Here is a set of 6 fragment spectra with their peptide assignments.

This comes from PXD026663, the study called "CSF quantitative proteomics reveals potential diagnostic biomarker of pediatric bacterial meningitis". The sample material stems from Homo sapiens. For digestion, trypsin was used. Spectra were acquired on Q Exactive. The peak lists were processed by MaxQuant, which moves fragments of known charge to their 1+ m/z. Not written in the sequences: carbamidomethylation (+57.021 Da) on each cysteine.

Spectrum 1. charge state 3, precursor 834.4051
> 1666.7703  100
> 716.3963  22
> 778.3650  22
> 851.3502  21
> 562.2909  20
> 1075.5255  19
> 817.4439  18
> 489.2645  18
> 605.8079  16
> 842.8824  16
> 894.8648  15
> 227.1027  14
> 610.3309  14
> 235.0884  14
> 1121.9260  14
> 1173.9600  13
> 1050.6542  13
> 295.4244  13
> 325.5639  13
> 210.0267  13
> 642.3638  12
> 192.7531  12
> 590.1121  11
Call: KKSEHPESSLSSEEETAGVENVK (90%)
PTMs: none
Chemical formula: C103H169N29O43
Species: Homo sapiens
Stretches of unproven order: K1-H5, P6-L10, S12-E13, A17-V19, E20-K23
Ion assignments:
> 1666.7703  100 (b15-H2O)
> 716.3963  22 (y7)
> 778.3650  22 (b14^2)
> 851.3502  21 (?)
> 562.2909  20 (b10^2)
> 1075.5255  19 (y10)
> 817.4439  18 (y8)
> 489.2645  18 (y4)
> 605.8079  16 (b11^2)
> 842.8824  16 (b15^2)
> 894.8648  15 (?)
> 227.1027  14 (int PE)
> 610.3309  14 (b5)
> 235.0884  14 (?)
> 1121.9260  14 (?)
> 1173.9600  13 (?)
> 1050.6542  13 (?)
> 295.4244  13 (?)
> 325.5639  13 (?)
> 210.0267  13 (?)
> 642.3638  12 (?)
> 192.7531  12 (?)
> 590.1121  11 (?)

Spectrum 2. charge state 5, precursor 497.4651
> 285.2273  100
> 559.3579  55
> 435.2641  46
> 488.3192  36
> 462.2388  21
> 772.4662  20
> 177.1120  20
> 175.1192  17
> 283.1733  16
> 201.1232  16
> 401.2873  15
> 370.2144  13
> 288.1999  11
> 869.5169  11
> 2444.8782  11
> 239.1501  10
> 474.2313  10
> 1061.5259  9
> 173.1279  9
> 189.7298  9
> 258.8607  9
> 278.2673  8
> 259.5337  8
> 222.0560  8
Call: VTASDPLDTLGSEGALSPGGVASLLR (90%)
PTMs: none
Chemical formula: C106H179N29O39
Stretches of unproven order: V1-T2, A3-S17, G19-V21
Ion assignments:
> 285.2273  100 (?)
> 559.3579  55 (y5)
> 435.2641  46 (y9^2)
> 488.3192  36 (y4)
> 462.2388  21 (?)
> 772.4662  20 (y8)
> 177.1120  20 (?)
> 175.1192  17 (y1)
> 283.1733  16 (?)
> 201.1232  16 (b2)
> 401.2873  15 (y3)
> 370.2144  13 (?)
> 288.1999  11 (y2)
> 869.5169  11 (y9)
> 2444.8782  11 (?)
> 239.1501  10 (?)
> 474.2313  10 (?)
> 1061.5259  9 (?)
> 173.1279  9 (a2)
> 189.7298  9 (?)
> 258.8607  9 (?)
> 278.2673  8 (?)
> 259.5337  8 (?)
> 222.0560  8 (?)

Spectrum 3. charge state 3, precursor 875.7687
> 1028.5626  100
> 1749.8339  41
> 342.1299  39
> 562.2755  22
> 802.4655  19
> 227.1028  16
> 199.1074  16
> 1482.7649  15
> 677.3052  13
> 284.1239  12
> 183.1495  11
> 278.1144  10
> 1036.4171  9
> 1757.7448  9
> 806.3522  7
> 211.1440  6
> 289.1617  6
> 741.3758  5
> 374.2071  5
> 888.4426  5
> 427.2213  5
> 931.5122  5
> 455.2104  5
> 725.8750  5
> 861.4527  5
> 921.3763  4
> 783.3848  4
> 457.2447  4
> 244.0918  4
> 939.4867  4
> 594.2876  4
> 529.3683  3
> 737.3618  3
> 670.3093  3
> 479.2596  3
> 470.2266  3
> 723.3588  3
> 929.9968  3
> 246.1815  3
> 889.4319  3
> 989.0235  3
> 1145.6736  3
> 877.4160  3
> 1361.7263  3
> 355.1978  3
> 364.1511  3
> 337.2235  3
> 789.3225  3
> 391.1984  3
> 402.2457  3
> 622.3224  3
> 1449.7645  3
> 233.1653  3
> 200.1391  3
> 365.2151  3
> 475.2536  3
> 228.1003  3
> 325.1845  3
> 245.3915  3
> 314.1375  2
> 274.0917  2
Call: FSEPLYTFSAPEDLPEGSEIGIVK (90%)
PTMs: none
Chemical formula: C121H181N25O40
Species: Homo sapiens
Stretches of unproven order: F1-E3, P4-Y6, T7-A10, P11-L14, G17-E19, I20-I22, V23-K24
Ion assignments:
> 1028.5626  100 (y10)
> 1749.8339  41 (?)
> 342.1299  39 (int PED)
> 562.2755  22 (?)
> 802.4655  19 (y8)
> 227.1028  16 (?)
> 199.1074  16 (?)
> 1482.7649  15 (y14)
> 677.3052  13 (?)
> 284.1239  12 (int PEG)
> 183.1495  11 (?)
> 278.1144  10 (?)
> 1036.4171  9 (?)
> 1757.7448  9 (?)
> 806.3522  7 (?)
> 211.1440  6 (?)
> 289.1617  6 (?)
> 741.3758  5 (?)
> 374.2071  5 (int PLY)
> 888.4426  5 (?)
> 427.2213  5 (int SEPL)
> 931.5122  5 (y9)
> 455.2104  5 (int PEDL)
> 725.8750  5 (?)
> 861.4527  5 (?)
> 921.3763  4 (?)
> 783.3848  4 (?)
> 457.2447  4 (?)
> 244.0918  4 (?)
> 939.4867  4 (?)
> 594.2876  4 (?)
> 529.3683  3 (y5)
> 737.3618  3 (b6)
> 670.3093  3 (?)
> 479.2596  3 (?)
> 470.2266  3 (?)
> 723.3588  3 (?)
> 929.9968  3 (?)
> 246.1815  3 (y2)
> 889.4319  3 (?)
> 989.0235  3 (?)
> 1145.6736  3 (?)
> 877.4160  3 (?)
> 1361.7263  3 (?)
> 355.1978  3 (?)
> 364.1511  3 (b3)
> 337.2235  3 (?)
> 789.3225  3 (?)
> 391.1984  3 (?)
> 402.2457  3 (?)
> 622.3224  3 (int PLYTF)
> 1449.7645  3 (?)
> 233.1653  3 (?)
> 200.1391  3 (?)
> 365.2151  3 (?)
> 475.2536  3 (int PLYT)
> 228.1003  3 (?)
> 325.1845  3 (?)
> 245.3915  3 (?)
> 314.1375  2 (int SEP)
> 274.0917  2 (?)

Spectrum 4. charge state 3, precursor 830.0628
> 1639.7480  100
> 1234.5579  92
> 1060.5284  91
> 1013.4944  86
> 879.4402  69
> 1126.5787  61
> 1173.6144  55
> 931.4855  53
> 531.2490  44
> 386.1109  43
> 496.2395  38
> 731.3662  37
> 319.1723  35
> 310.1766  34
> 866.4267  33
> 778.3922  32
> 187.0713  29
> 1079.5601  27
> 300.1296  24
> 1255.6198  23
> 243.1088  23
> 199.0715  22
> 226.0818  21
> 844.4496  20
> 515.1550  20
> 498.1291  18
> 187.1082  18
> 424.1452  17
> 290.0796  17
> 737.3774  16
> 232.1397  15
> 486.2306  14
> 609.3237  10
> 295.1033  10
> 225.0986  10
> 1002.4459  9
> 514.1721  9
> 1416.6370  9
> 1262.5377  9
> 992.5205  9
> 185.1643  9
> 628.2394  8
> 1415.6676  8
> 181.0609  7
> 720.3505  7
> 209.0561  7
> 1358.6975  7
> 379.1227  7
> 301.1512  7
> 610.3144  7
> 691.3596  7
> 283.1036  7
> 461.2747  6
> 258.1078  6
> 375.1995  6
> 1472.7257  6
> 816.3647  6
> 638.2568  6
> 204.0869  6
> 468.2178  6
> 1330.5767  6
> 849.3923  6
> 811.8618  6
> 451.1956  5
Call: GEADDLKSEGPYFSLTSTEQSVK (90%)
PTMs: none
Chemical formula: C107H166N26O42
Species: Homo sapiens
Stretches of unproven order: G1-E2, D4-S8, E9-G10, P11-Y12, T18-E19, Q20-K23
Ion assignments:
> 1639.7480  100 (?)
> 1234.5579  92 (a12)
> 1060.5284  91 (?)
> 1013.4944  86 (?)
> 879.4402  69 (y8)
> 1126.5787  61 (?)
> 1173.6144  55 (?)
> 931.4855  53 (?)
> 531.2490  44 (?)
> 386.1109  43 (?)
> 496.2395  38 (?)
> 731.3662  37 (?)
> 319.1723  35 (?)
> 310.1766  34 (?)
> 866.4267  33 (?)
> 778.3922  32 (y7)
> 187.0713  29 (b2)
> 1079.5601  27 (y10)
> 300.1296  24 (?)
> 1255.6198  23 (?)
> 243.1088  23 (?)
> 199.0715  22 (?)
> 226.0818  21 (?)
> 844.4496  20 (?)
> 515.1550  20 (?)
> 498.1291  18 (?)
> 187.1082  18 (?)
> 424.1452  17 (?)
> 290.0796  17 (?)
> 737.3774  16 (?)
> 232.1397  15 (?)
> 486.2306  14 (?)
> 609.3237  10 (?)
> 295.1033  10 (?)
> 225.0986  10 (?)
> 1002.4459  9 (b10)
> 514.1721  9 (?)
> 1416.6370  9 (?)
> 1262.5377  9 (b12)
> 992.5205  9 (y9)
> 185.1643  9 (?)
> 628.2394  8 (?)
> 1415.6676  8 (?)
> 181.0609  7 (?)
> 720.3505  7 (?)
> 209.0561  7 (?)
> 1358.6975  7 (?)
> 379.1227  7 (?)
> 301.1512  7 (?)
> 610.3144  7 (?)
> 691.3596  7 (y6)
> 283.1036  7 (?)
> 461.2747  6 (y4)
> 258.1078  6 (b3)
> 375.1995  6 (?)
> 1472.7257  6 (?)
> 816.3647  6 (b8)
> 638.2568  6 (?)
> 204.0869  6 (?)
> 468.2178  6 (?)
> 1330.5767  6 (?)
> 849.3923  6 (?)
> 811.8618  6 (?)
> 451.1956  5 (?)

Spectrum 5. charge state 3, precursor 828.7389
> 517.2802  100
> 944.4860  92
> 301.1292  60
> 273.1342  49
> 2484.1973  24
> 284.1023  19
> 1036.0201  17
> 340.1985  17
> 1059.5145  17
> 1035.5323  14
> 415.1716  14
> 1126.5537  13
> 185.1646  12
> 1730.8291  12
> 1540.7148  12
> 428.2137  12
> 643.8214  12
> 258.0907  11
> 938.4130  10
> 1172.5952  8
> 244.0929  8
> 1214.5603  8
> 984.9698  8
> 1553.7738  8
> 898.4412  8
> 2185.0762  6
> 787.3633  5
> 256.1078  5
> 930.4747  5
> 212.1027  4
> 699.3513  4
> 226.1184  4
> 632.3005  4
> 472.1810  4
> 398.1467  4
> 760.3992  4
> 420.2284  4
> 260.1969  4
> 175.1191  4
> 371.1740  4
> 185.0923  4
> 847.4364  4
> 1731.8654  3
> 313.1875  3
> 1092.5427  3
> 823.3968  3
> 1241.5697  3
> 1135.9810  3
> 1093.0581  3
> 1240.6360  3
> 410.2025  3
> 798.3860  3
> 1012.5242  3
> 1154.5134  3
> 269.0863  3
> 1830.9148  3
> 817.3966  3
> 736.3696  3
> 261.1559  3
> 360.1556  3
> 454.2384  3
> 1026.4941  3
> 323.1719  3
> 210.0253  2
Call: NWNPNKPFDQALDPSKDPCLK (99%)
PTMs: only the fixed ones
Chemical formula: C110H166N30O34S
Species: Homo sapiens
Stretches of unproven order: N1-W2, P4-K6, F8-Q10, L20-K21
Ion assignments:
> 517.2802  100 (y4)
> 944.4860  92 (y8)
> 301.1292  60 (b2)
> 273.1342  49 (a2)
> 2484.1973  24 (parent)
> 284.1023  19 (b2-NH3)
> 1036.0201  17 (?)
> 340.1985  17 (int PNK)
> 1059.5145  17 (y9)
> 1035.5323  14 (?)
> 415.1716  14 (b3)
> 1126.5537  13 (?)
> 185.1646  12 (?)
> 1730.8291  12 (y15)
> 1540.7148  12 (b13)
> 428.2137  12 (int DQAL)
> 643.8214  12 (?)
> 258.0907  11 (int PC)
> 938.4130  10 (?)
> 1172.5952  8 (y10)
> 244.0929  8 (int DQ)
> 1214.5603  8 (?)
> 984.9698  8 (?)
> 1553.7738  8 (?)
> 898.4412  8 (?)
> 2185.0762  6 (?)
> 787.3633  5 (?)
> 256.1078  5 (?)
> 930.4747  5 (?)
> 212.1027  4 (int NP)
> 699.3513  4 (?)
> 226.1184  4 (?)
> 632.3005  4 (y5)
> 472.1810  4 (?)
> 398.1467  4 (b3-NH3)
> 760.3992  4 (y6)
> 420.2284  4 (y3)
> 260.1969  4 (y2)
> 175.1191  4 (?)
> 371.1740  4 (int PCL)
> 185.0923  4 (int PS)
> 847.4364  4 (y7)
> 1731.8654  3 (?)
> 313.1875  3 (int QAL)
> 1092.5427  3 (y19^2)
> 823.3968  3 (?)
> 1241.5697  3 (b10)
> 1135.9810  3 (?)
> 1093.0581  3 (?)
> 1240.6360  3 (?)
> 410.2025  3 (?)
> 798.3860  3 (?)
> 1012.5242  3 (?)
> 1154.5134  3 (?)
> 269.0863  3 (?)
> 1830.9148  3 (?)
> 817.3966  3 (y14^2)
> 736.3696  3 (?)
> 261.1559  3 (?)
> 360.1556  3 (int PFD)
> 454.2384  3 (int NPNK)
> 1026.4941  3 (?)
> 323.1719  3 (?)
> 210.0253  2 (?)

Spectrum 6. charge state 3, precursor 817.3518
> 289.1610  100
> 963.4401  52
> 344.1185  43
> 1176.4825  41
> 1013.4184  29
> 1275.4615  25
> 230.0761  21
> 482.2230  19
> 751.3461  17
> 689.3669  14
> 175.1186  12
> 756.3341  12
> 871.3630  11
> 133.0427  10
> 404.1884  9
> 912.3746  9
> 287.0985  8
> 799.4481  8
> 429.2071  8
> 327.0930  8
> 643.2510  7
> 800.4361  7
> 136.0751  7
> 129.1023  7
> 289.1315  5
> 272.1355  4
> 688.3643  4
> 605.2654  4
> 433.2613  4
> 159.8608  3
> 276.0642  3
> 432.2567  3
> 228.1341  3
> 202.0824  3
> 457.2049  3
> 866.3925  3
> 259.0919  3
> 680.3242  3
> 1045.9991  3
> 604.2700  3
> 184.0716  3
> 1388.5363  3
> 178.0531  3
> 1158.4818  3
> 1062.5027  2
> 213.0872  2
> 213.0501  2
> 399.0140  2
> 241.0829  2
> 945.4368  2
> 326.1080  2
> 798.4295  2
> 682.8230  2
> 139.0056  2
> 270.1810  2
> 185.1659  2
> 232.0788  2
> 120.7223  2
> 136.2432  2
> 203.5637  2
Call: [-17.0265]-QQCKDIDECDIVPDACKGGMK (90%)
PTMs: cyclisation to pyroglutamate on the N-terminus
Chemical formula: C98H160N28O37S4
Species: Homo sapiens
Stretches of unproven order: Q1-D5, E8-D10, D14-A15, C16-K21
Ion assignments:
> 289.1610  100 (?)
> 963.4401  52 (y9)
> 344.1185  43 (?)
> 1176.4825  41 (?)
> 1013.4184  29 (?)
> 1275.4615  25 (b10)
> 230.0761  21 (?)
> 482.2230  19 (y9^2)
> 751.3461  17 (?)
> 689.3669  14 (?)
> 175.1186  12 (?)
> 756.3341  12 (b6)
> 871.3630  11 (b7)
> 133.0427  10 (imm(C(cam)))
> 404.1884  9 (?)
> 912.3746  9 (?)
> 287.0985  8 (?)
> 799.4481  8 (?)
> 429.2071  8 (?)
> 327.0930  8 (?)
> 643.2510  7 (b5)
> 800.4361  7 (?)
> 136.0751  7 (?)
> 129.1023  7 (y1-H2O)
> 289.1315  5 (?)
> 272.1355  4 (?)
> 688.3643  4 (?)
> 605.2654  4 (?)
> 433.2613  4 (?)
> 159.8608  3 (?)
> 276.0642  3 (?)
> 432.2567  3 (?)
> 228.1341  3 (?)
> 202.0824  3 (?)
> 457.2049  3 (?)
> 866.3925  3 (y8)
> 259.0919  3 (?)
> 680.3242  3 (y6)
> 1045.9991  3 (?)
> 604.2700  3 (?)
> 184.0716  3 (?)
> 1388.5363  3 (b11)
> 178.0531  3 (?)
> 1158.4818  3 (?)
> 1062.5027  2 (y10)
> 213.0872  2 (?)
> 213.0501  2 (?)
> 399.0140  2 (?)
> 241.0829  2 (?)
> 945.4368  2 (y9-H2O)
> 326.1080  2 (?)
> 798.4295  2 (?)
> 682.8230  2 (?)
> 139.0056  2 (?)
> 270.1810  2 (?)
> 185.1659  2 (?)
> 232.0788  2 (?)
> 120.7223  2 (?)
> 136.2432  2 (?)
> 203.5637  2 (?)